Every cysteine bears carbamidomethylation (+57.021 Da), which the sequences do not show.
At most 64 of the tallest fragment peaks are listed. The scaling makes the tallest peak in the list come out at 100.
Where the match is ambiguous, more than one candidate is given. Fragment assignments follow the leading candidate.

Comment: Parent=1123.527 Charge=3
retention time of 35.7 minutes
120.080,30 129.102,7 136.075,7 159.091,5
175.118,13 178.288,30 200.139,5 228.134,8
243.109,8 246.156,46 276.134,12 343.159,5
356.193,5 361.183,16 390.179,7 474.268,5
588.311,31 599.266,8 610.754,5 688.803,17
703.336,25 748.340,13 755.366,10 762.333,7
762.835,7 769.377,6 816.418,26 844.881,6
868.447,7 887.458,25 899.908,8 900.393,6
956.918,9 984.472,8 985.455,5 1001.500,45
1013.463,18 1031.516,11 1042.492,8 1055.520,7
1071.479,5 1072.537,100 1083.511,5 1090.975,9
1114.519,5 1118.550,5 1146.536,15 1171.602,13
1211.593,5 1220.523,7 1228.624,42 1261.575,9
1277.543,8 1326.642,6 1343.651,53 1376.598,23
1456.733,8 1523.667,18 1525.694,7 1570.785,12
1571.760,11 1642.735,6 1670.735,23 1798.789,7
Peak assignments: y1 +R 175.118; y2 +A 246.156; y3 +D 361.183; y4 +I 474.268; y5 +N 588.311; y6 +D 703.336; y7 +L 816.418; y8 +A 887.458; y9 +N 1001.500; y10 +A 1072.537; y11 +V 1171.602; y12 +G 1228.624; y13 +D 1343.651; y14 +L 1456.733; y15 +N 1570.785; b6 599.266; b7 +R 755.366; b8 +I 868.447; b9 +Y 1031.516; b10 +D 1146.536; b11 +D 1261.575; b12 +D 1376.598; b12^2 688.803; b13 +F 1523.667; b13^2 762.333; b14 +F 1670.735; b15 +Q 1798.789; b15^2 899.908; b16^2 +N 956.918; b17^2 +L 1013.463; y9-17 984.472; y10-17 1055.520; y12-17 1211.593; y13-17 1326.642; b19-17^2 1090.975; a2 129.102; a10 1118.550; a14 1642.735; internal NL-28 200.139; internal NL 228.134; internal QN 243.109; internal FQ 276.134; internal NLD 343.159; internal QNL 356.193; internal FQN 390.179; imm(F) 120.080; imm(Y) 136.075; b13^2+i 762.835
Leading candidate: VGPDTERIYDDDFFQNLDGVANALDNIDAR, probability 99%
PTMs: none | Elemental formula: C145H218N40O53 | Backbone bonds with an ion: 24 of 29 | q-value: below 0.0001 | Protein match: Ubiquitin-like modifier-activating enzyme 1 (Uba1, Q02053) | Protein's organism: Mus musculus | Measured neutral mass: 3367.559 Da | Residues whose order the peaks leave open: V1-E6

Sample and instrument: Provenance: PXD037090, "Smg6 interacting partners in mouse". The biological material was derived from Mus musculus. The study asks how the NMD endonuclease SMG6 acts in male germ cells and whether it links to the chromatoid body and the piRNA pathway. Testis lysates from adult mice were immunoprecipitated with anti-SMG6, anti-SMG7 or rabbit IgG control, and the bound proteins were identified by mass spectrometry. Adult mouse testis lysate in nondenaturing buffer; IP with anti-SMG6, anti-SMG7 or rabbit IgG on Dynabeads Protein G; washed; nanoLC (C18, 30 min gradient) Orbitrap MS with HCD data-dependent acquisition. The sample: material: chromatoid body from testis; genotype: Smg6 germ-cell conditional knockout (Ngn3-Cre); extract: DDX4 immunoprecipitation (chromatoid body isolation). Enzymatic digestion was performed using trypsin. Note that the data were acquired on LTQ Orbitrap Elite with HCD fragmentation.